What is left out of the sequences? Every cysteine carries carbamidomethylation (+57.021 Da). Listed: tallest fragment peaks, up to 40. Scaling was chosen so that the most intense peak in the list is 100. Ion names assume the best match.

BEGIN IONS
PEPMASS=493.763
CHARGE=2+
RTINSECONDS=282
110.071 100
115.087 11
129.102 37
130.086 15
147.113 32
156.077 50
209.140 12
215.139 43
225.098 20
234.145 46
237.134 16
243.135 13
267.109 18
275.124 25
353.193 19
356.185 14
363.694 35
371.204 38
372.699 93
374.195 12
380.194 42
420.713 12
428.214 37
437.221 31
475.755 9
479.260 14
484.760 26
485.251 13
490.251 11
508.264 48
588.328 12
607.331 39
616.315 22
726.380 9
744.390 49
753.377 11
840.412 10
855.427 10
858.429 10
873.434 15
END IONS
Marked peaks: 147.113 y(1) +K, 234.145 y(2) +S, 371.204 y(3) +H, 508.264 y(4) +H, 607.331 y(5) +V, 744.390 y(6) +H, 372.699 y(6)++, 873.434 y(7) +E, 437.221 y(7)++, 243.135 b(2) +IE, 380.194 b(3) +H, 479.260 b(4) +V, 616.315 b(5) +H, 753.377 b(6) +H, 840.412 b(7) +S, 420.713 b(7)++, 129.102 y(1)-H2O, 130.086 y(1)-NH3, 353.193 y(3)-H2O, 490.251 y(4)-H2O, 726.380 y(6)-H2O, 363.694 y(6)-H2O++, 855.427 y(7)-H2O, 428.214 y(7)-H2O++, 215.139 a(2), 588.328 a(5), 484.760 precursor-H2O++, 485.251 precursor-NH3++, 209.140 int(HV-CO), 225.098 int(HS), 237.134 int(HV), 267.109 int(EH), 275.124 int(HH), 374.195 int(HVH), 110.071 Imm-H
Best match: IEHVHHSK (99%)
PTMs: none; Theoretical neutral mass: 985.5094 Da; Explained intensity: 91%; Cleavages seen: 7 of 7; Source protein: Large ribosomal subunit protein eL21 (RvY_17831-1, A0A1D1W469); Residues: 93-100; Precursor neutral mass: 985.511 Da; Residues whose order the peaks leave open: none

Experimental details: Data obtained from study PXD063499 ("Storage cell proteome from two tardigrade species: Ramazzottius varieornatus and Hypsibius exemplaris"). The study covers Ramazzottius varieornatus and Hypsibius exemplaris. Sample details: material: storage cells; treatment: starved 48 h. Proteins were proteolysed with trypsin. These are HCD spectra acquired on Orbitrap Exploris 480.